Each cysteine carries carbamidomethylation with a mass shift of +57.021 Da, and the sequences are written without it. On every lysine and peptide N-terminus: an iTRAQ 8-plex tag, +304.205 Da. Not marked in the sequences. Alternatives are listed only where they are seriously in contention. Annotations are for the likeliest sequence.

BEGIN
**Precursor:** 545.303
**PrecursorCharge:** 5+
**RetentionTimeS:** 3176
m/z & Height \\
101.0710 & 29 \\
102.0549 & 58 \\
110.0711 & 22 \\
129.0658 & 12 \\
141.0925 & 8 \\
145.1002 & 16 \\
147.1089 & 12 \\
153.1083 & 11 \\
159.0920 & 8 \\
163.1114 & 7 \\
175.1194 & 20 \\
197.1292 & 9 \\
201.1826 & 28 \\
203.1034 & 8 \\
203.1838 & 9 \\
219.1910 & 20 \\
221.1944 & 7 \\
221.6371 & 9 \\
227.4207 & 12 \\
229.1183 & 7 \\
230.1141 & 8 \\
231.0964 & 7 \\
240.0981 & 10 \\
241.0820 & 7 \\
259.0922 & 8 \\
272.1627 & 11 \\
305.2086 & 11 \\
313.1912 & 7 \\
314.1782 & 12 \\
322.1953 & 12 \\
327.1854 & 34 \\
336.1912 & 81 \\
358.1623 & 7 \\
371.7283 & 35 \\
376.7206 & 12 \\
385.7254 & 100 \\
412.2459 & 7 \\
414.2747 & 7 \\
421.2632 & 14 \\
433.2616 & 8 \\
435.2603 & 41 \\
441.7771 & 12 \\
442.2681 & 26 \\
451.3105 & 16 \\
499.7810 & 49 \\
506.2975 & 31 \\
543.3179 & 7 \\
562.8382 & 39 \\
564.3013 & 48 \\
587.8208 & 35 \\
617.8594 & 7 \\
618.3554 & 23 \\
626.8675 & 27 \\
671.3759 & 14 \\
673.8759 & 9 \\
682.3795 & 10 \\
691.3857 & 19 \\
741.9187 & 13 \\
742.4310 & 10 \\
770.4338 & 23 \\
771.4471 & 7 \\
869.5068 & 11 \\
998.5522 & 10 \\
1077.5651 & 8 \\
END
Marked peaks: 101.0710 is immonium Q; 102.0549 is immonium E; 110.0711 is immonium H; 175.1194 is y1; 203.1034 is internal-TE-CO; 221.6371 is b1 2+; 229.1183 is internal-VE; 230.1141 is internal-TQ; 231.0964 is internal-TE; 241.0820 is internal-EE-H2O; 259.0922 is internal-EE; 272.1627 is b2 2+; 327.1854 is b3-H2O 2+; 336.1912 is b3 2+; 358.1623 is internal-VEE; 376.7206 is b4-H2O 2+; 385.7254 is b4 2+; 414.2747 is a1; 433.2616 is y4-NH3 2+; 435.2603 is b5 2+; 441.7771 is y4 2+; 442.2681 is b1; 499.7810 is b6 2+; 506.2975 is y5 2+; 543.3179 is b2; 562.8382 is y6 2+; 564.3013 is b7 2+; 617.8594 is y7-H2O 2+; 618.3554 is y7-NH3 2+; 626.8675 is y7 2+; 671.3759 is b3; 682.3795 is y8-H2O 2+; 691.3857 is y8 2+; 741.9187 is y9 2+; 869.5068 is b5; 998.5522 is b6
Sequence: HTQVVEELTEQLEQFKR
Match confidence: confident
PTMs: only the fixed ones | Backbone bonds with an ion: 14 of 16 | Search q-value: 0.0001 | Neutral mass: 2721.479 Da | Stretches of unproven order: Q14-K16

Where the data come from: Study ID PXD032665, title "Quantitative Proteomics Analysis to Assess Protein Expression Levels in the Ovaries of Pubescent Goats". The sample was sourced from Capra hircus. Experimental condition: strain: Anhui white goat; material: ovary; itraq mix: prepubertal and pubertal ovaries. The digesting enzyme was trypsin. Instrument | Q Exactive HF.